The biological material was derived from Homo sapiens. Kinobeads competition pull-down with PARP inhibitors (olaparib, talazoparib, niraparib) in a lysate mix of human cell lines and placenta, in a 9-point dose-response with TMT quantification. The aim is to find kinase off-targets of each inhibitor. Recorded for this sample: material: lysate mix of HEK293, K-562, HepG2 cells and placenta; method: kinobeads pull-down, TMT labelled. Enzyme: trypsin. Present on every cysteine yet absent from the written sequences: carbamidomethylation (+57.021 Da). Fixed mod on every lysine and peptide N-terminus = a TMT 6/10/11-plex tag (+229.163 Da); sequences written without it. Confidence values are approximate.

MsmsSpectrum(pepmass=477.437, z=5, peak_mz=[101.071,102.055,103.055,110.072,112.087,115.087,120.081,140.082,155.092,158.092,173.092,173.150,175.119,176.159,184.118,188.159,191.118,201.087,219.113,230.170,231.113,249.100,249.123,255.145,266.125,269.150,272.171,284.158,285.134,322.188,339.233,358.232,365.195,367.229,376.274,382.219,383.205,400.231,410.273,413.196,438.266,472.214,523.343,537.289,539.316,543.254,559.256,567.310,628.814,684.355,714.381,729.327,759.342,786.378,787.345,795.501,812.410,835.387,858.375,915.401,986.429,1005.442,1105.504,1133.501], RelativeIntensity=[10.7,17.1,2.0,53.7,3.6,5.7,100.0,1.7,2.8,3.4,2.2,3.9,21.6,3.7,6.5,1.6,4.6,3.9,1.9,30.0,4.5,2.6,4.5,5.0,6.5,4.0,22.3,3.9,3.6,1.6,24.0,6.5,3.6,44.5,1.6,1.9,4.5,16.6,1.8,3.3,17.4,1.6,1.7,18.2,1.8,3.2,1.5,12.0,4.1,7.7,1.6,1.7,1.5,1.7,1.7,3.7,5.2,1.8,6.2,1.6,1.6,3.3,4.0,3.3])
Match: HAEFAAERDWEQFHQPR
Match confidence: near certain
PTMs: only the fixed ones; Chemical formula: C104[13C]4H152N31[15N]O30; Monoisotopic mass: 2382.1457 Da; Explained intensity: 85%; From protein: dCTP pyrophosphatase 1 (DCTPP1, Q9H773); Protein's organism: Homo sapiens; Observed mass: 2382.149 Da; Order taken from the database: A5-D9, W10-E11
Assignments: 175.119 (y1), 272.171 (y2), 400.231 (y3), 537.289 (y4), 269.150 (y4++), 684.355 (y5), 812.410 (y6), 835.387 (y13++), 367.229 (b1), 184.118 (b1++), 438.266 (b2), 567.310 (b3), 284.158 (b3++), 714.381 (b4), 628.814 (b9++), 786.378 (b11++), 158.092 (y1-NH3), 255.145 (y2-NH3), 382.219 (y3-H2O), 383.205 (y3-NH3), 339.233 (a1), 410.273 (a2), 539.316 (a3), 173.092 (internal AE-CO), 191.118 (internal FA-CO), 201.087 (internal AE), 219.113 (internal FA), 266.125 (internal HQ), 285.134 (internal FH), 413.196 (internal QFH), 472.214 (internal AERD), 101.071 (imm Q), 102.055 (imm E), 110.072 (imm H), 112.087 (imm R-NH3), 120.081 (imm F), 230.170 (tag ion)